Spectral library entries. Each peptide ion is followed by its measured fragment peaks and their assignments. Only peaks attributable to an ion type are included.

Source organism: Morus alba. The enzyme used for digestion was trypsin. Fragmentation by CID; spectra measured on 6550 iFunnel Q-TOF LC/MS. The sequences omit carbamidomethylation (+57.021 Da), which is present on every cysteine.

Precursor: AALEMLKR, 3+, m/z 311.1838
86.094[31.9][L/I immonium] 115.086[78.4][a_2] 143.079[40.9][b_2] 157.131[23.0][int. AL-CO]
175.116[14.9][y_1] 185.127[16.3][int. AL] 215.135[3.9][int. LE-CO] 243.131[40.1][int. LE]
329.686[16.3][y_5-H2O++] 386.715[4.4][y_6-NH3++] 395.236[100.0][y_6++] 416.292[3.8][y_3]
430.757[43.1][y_7++] 547.344[4.5][y_4] 676.379[14.3][y_5] 789.450[3.5][y_6]
Assignment confidence: 98%